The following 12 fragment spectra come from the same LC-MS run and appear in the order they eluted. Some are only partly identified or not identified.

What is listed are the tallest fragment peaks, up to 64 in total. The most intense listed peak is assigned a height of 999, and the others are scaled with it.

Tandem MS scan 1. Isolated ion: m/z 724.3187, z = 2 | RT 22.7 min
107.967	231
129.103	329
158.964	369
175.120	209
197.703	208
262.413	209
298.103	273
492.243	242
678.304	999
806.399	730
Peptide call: [-17.0265]-QGEESQKGETSER (confidence 90%)
Monoisotopic mass: 1446.6223 Da
Precursor error: +0.4 ppm
Intensity explained: 65%
Protein match: cAMP-dependent protein kinase type 1 (TPK1, P06244)
Location: 18-30
Precursor neutral mass: 1446.623 Da
Fragment matches: 175.12 y1, 298.10 b3, 492.24 y4, 678.30 y6, 806.40 y7

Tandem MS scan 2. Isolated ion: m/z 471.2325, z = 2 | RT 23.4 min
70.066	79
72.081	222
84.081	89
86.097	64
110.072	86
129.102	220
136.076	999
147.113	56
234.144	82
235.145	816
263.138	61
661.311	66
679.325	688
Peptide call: YVGTSAESK (confidence 90%)
Monoisotopic mass: 940.4502 Da
Precursor error: +0.3 ppm
Intensity explained: 94%
Protein match: Protein SKG3 (SKG3, Q06315)
Location: 656-664
Precursor neutral mass: 940.450 Da
Fragment matches: 72.08 imm. V, 84.08 imm. K-NH3, 129.10 y1-H2O, 136.08 imm. Y, 147.11 y1, 234.14 y2, 235.15 a2, 263.14 b2, 661.31 y7-H2O, 679.33 y7

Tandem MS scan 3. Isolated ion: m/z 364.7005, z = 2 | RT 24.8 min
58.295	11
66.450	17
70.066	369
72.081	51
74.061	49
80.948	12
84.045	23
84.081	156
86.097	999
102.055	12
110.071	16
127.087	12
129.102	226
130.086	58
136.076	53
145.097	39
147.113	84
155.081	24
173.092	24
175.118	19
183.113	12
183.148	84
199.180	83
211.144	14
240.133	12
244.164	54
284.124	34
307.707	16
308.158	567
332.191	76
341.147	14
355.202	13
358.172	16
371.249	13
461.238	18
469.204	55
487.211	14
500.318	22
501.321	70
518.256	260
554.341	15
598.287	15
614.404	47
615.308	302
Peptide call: LPGEGQK (confidence 99%)
Monoisotopic mass: 727.3865 Da
Precursor error: -0.0 ppm
Intensity explained: 83%
Protein match: ADP-ribosylation factor guanine nucleotide-exchange factor SEC7 (SEC7, P11075)
Location: 920-926
Precursor neutral mass: 727.386 Da
Fragment matches: 70.07 imm. P, 84.05 imm. E-H2O, 84.08 imm. K-NH3, 86.10 imm. L/I, 102.06 imm. E, 127.09 internal-PG-CO, 129.10 y1-H2O, 130.09 y1-NH3, 147.11 y1, 155.08 internal-PG, 183.15 a2, 211.14 b2, 284.12 internal-PGE, 308.16 y6^2, 332.19 y3, 341.15 internal-PGEG, 461.24 y4, 469.20 internal-PGEGQ, 518.26 y5, 598.29 y6-NH3, 615.31 y6

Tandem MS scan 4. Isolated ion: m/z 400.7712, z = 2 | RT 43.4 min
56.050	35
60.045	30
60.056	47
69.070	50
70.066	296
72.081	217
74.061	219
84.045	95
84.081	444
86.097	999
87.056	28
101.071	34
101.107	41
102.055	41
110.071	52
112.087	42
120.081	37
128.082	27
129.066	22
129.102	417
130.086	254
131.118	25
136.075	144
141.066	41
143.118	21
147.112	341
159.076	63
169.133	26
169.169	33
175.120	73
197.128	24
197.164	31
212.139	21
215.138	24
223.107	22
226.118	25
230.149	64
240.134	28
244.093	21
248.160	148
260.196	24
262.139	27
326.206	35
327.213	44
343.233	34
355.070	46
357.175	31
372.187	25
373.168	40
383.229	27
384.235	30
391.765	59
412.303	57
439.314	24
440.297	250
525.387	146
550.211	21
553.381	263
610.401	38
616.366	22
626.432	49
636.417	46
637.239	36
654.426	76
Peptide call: RVAILTK (confidence 90%)
Monoisotopic mass: 799.5280 Da
Precursor error: -0.2 ppm
Intensity explained: 71%
Protein match: Protein HOL1 (HOL1, P53389)
Location: 335-341
Precursor neutral mass: 799.528 Da
Fragment matches: 72.08 imm. V, 74.06 imm. T, 84.08 imm. K-NH3, 86.10 imm. L/I, 101.11 imm. K, 112.09 imm. R-NH3, 129.10 y1-H2O, 130.09 y1-NH3, 147.11 y1, 197.13 internal-LT-H2O, 212.14 b4-NH3^2, 215.14 internal-LT, 230.15 y2-H2O, 248.16 y2, 327.21 b3, 343.23 y3-H2O, 391.77 p-H2O^2, 412.30 a4, 440.30 b4, 525.39 a5, 553.38 b5, 626.43 a6, 636.42 b6-H2O, 654.43 b6

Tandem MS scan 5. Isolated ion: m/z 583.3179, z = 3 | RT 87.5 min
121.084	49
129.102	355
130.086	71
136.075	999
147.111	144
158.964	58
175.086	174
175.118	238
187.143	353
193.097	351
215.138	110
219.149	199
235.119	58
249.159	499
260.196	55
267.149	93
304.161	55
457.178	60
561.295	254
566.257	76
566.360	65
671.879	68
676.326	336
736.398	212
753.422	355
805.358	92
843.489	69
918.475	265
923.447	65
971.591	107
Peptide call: YIEAYHKEVNQLLK (confidence 99%)
Monoisotopic mass: 1746.9305 Da
Precursor error: +0.8 ppm
Intensity explained: 50%
Precursor neutral mass: 1746.932 Da
Fragment matches: 129.10 y1-H2O, 130.09 y1-NH3, 136.08 imm. Y, 147.11 y1, 187.14 y3^2, 249.16 a2, 260.20 y2, 671.88 y11^2, 736.40 y12^2, 843.49 y7, 971.59 y8

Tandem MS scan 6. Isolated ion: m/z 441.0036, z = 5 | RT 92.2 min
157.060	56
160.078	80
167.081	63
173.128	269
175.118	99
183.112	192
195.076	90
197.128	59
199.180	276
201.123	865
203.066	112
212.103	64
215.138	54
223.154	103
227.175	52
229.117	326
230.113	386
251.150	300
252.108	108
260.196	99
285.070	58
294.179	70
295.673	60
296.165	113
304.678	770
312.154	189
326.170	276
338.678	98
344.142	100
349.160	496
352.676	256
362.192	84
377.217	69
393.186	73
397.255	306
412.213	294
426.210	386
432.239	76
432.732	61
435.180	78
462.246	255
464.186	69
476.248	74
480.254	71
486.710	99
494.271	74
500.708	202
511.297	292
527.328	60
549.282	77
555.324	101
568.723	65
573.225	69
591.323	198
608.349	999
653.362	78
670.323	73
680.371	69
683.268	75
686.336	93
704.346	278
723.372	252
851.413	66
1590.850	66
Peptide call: TQIHSHFC[+45.9877]YSDLDPNHIK (confidence 99%)
Monoisotopic mass: 2199.9830 Da
Precursor error: -0.6 ppm
Intensity explained: 72%
Protein match: 5-methyltetrahydropteroyltriglutamate--homocysteine methyltransferase (MET6, P05694)
Location: 650-667
Precursor neutral mass: 2199.982 Da
Fragment matches: 201.12 internal-DL-CO, 203.07 internal-SD, 212.10 b2-H2O, 223.15 internal-IH-CO, 229.12 internal-DL, 230.11 b2, 251.15 internal-IH, 252.11 internal-NH, 260.20 y2, 296.17 y5-NH3^2, 304.68 y5^2, 326.17 b3-NH3, 344.14 internal-DLD, 349.16 internal-PNH, 352.68 b6^2, 362.19 y6^2, 397.26 y3, 426.21 b7^2, 462.25 b4-H2O, 464.19 internal-DPNH, 476.25 y8^2, 480.25 b4, 494.27 y4-NH3, 500.71 b8^2, 511.30 y4, 591.32 y5-NH3, 608.35 y5, 683.27 b11^2, 686.34 b6-H2O, 704.35 b6, 723.37 y6, 851.41 b7

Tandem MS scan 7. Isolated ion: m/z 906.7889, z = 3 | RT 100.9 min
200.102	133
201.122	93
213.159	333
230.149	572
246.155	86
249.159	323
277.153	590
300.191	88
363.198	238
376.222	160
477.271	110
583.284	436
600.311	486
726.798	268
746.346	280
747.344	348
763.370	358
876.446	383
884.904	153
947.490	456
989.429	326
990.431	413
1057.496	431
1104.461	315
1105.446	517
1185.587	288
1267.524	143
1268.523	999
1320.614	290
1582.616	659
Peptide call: IYVTKPMVNESDGVTHALYPQEAR (confidence 90%)
Monoisotopic mass: 2717.3483 Da
Precursor error: -1.3 ppm
Intensity explained: 51%
Protein match: DNA-directed RNA polymerase II subunit RPB2 (RPB2, P08518)
Location: 95-118
Precursor neutral mass: 2717.345 Da
Fragment matches: 201.12 internal-VT, 230.15 internal-TK, 246.16 y2, 249.16 a2, 277.15 b2, 376.22 b3, 477.27 b4, 583.28 y5-NH3, 600.31 y5, 746.35 y6-NH3, 763.37 y6, 876.45 y7, 884.90 y16-H2O^2, 947.49 y8, 1057.50 y19^2, 1185.59 y10

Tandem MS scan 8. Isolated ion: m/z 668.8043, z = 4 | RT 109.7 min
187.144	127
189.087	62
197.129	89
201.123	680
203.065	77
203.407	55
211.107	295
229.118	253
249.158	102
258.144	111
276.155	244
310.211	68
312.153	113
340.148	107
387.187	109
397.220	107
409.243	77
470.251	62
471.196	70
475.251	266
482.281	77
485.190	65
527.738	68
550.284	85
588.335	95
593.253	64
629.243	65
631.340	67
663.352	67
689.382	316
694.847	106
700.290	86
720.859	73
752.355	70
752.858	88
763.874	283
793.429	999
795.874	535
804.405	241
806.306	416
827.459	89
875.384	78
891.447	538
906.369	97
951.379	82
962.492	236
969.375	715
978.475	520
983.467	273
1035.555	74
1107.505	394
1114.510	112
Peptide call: GSTM[+15.9949]HFEYISDSTTHALM[+15.9949]NLQEK (confidence 90%)
Monoisotopic mass: 2671.1894 Da
Precursor error: -0.5 ppm
Intensity explained: 39%
Protein match: 6,7-dimethyl-8-ribityllumazine synthase (RIB4, P50861)
Location: 94-116
Precursor neutral mass: 2671.188 Da
Fragment matches: 258.14 y2-H2O, 276.16 y2, 387.19 y3-NH3, 485.19 b8^2, 550.28 y9^2, 631.34 y5, 694.85 y12^2, 752.36 y13^2, 752.86 y13^2+i, 763.87 y14-CH4SO^2, 795.87 y14^2, 806.31 b7, 827.46 y7-CH4SO, 891.45 y7, 951.38 b8-H2O, 962.49 y8, 969.38 b8, 1035.56 y9-CH4SO

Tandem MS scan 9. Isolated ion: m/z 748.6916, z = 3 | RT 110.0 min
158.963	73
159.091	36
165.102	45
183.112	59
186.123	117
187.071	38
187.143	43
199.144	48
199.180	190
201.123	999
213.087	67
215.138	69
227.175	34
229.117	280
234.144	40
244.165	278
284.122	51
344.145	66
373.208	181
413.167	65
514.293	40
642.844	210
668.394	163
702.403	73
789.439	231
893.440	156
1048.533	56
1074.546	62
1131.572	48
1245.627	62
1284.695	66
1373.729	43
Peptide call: DLDDPDAEKNDNLSLEEALK (confidence 90%)
Monoisotopic mass: 2243.0441 Da
Precursor error: +3.9 ppm
Intensity explained: 55%
Protein match: Sister chromatid cohesion protein PDS5 (PDS5, Q04264)
Location: 696-715
Precursor neutral mass: 2243.053 Da
Fragment matches: 187.07 internal-DA, 201.12 a2, 213.09 internal-DP, 229.12 b2, 284.12 internal-PDA, 344.15 b3, 413.17 internal-PDAE, 702.40 y6, 789.44 y7, 893.44 y16^2, 1131.57 y10, 1245.63 y11, 1373.73 y12

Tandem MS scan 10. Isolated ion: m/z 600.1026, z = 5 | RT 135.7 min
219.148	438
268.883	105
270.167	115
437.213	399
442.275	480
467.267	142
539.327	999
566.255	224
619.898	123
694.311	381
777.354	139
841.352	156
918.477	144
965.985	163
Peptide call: KLANHGQAILC[+45.9877]TIHQPSAILM[+15.9949]QEFDR (confidence 60%) or another sequence or form (confidence 40%)
Precursor neutral mass: 2995.477 Da
Fragment matches: 437.21 y3, 467.27 b9^2, 566.26 y4, 694.31 y5, 777.35 y6-CH4SO, 841.35 y6

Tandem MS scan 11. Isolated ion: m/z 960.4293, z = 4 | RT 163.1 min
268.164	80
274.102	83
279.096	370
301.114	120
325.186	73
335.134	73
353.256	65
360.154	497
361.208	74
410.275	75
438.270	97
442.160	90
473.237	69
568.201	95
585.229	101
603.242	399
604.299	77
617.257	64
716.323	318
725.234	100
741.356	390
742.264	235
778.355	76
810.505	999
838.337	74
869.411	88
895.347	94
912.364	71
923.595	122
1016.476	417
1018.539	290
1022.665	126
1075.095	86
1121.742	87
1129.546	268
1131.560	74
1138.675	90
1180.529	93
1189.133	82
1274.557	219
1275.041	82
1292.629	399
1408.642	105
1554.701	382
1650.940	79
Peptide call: DYYGNEIGPLGISADQM[+15.9949]TDEVFDYIFQHQDDVK (confidence 90%)
Monoisotopic mass: 3837.6992 Da
Precursor error: -2.9 ppm
Intensity explained: 45%
Protein match: Leucine--tRNA ligase, cytoplasmic (CDC60, P26637)
Location: 629-661
Precursor neutral mass: 3837.688 Da
Fragment matches: 268.16 internal-IGP, 274.10 internal-SAD, 279.10 b2, 301.11 internal-GNE, 325.19 internal-GPLG, 335.13 internal-YGN, 361.21 y3, 442.16 b3, 604.30 y5, 725.23 b6-NH3, 741.36 y6, 742.26 b6, 838.34 b7-NH3, 869.41 y7, 895.35 b8-NH3, 912.36 b8, 1016.48 y8, 1129.55 y9, 1292.63 b12, 1554.70 y12

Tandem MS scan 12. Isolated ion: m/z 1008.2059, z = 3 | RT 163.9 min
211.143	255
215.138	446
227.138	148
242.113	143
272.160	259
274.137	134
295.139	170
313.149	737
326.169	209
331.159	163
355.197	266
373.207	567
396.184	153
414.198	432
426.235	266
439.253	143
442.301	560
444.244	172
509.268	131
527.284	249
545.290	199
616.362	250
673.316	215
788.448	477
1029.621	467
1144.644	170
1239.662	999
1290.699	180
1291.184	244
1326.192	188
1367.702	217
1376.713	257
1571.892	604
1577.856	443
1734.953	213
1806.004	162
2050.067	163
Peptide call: SAITATPLFAEDAYSNLLDKLTASSPVVK (confidence 90%)
Monoisotopic mass: 3021.5910 Da
Precursor error: +1.6 ppm
Intensity explained: 66%
Protein match: DNA repair/transcription protein MET18/MMS19 (MET18, P40469)
Location: 249-277
Precursor neutral mass: 3021.596 Da
Fragment matches: 211.14 internal-PL, 215.14 internal-IT, 272.16 b3, 274.14 internal-TAT, 355.20 b4-H2O, 373.21 b4, 426.24 b5-H2O, 442.30 y4, 444.24 b5, 527.28 b6-H2O, 545.29 b6, 616.36 y6, 673.32 internal-PLFAED, 788.45 y8, 1029.62 y10, 1144.64 y11, 1239.66 y23^2, 1367.70 y26-NH3^2, 1571.89 y15, 1734.95 y16, 1806.00 y17, 2050.07 y19

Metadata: The biological material was derived from Saccharomyces cerevisiae. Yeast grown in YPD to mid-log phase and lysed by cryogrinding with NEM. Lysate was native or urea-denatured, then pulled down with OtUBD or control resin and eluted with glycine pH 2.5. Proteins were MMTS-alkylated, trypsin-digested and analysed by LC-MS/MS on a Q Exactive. Protein digestion was performed with trypsin. Mass spectrometer used: Q Exactive.